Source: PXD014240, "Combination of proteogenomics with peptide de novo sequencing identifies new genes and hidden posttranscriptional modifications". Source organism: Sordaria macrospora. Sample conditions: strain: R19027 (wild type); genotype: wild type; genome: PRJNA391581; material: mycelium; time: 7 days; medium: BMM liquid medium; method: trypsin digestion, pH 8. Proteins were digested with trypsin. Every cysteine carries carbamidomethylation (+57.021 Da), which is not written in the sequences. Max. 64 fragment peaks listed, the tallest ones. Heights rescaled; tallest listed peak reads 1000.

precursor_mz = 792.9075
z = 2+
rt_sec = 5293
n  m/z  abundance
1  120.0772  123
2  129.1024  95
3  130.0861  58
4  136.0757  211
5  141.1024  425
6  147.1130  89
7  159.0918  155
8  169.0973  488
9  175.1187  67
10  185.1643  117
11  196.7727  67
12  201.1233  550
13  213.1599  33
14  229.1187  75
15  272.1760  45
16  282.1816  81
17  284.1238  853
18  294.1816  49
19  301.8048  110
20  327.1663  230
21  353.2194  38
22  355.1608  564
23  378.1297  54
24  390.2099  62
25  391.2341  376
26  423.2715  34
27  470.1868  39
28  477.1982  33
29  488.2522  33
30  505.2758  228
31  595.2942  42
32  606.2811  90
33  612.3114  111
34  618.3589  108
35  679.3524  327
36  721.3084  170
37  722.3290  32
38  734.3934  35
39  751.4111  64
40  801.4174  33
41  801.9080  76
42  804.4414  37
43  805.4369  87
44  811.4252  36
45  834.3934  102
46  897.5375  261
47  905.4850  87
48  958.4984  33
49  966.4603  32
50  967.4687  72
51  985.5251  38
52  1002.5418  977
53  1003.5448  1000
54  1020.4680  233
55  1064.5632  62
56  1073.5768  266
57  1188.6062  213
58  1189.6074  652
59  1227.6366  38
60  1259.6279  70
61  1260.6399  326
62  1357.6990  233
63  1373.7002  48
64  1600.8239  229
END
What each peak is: y1 +K (147.1130), y2 +F (294.1816), y3 +P (391.2341), y4 +N (505.2758), y5 +L (618.3589), y6 +W (804.4414), y7 +T (905.4850), y8 +P (1002.5418), y9 +A (1073.5768), y10 +D (1188.6062), b2 +DI (229.1187), y1-H2O (129.1024), y1-NH3 (130.0861), y4-NH3 (488.2522), a2 (201.1233), internal-IPA (282.1816), internal-PAD (284.1238), internal-PADA (355.1608), internal-PTWLN (612.3114), imm W (159.0918), y8 isotope (1003.5448)
Leading candidate: DIPADAPTWLNPFK, secure, 99%
Mods: none
Molecular formula: C75H109N17O21
Precursor error: +1.3 ppm
Explained intensity: 52%
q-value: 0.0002
Taxon: Sordaria macrospora
Cleavage: one end was not made by the enzyme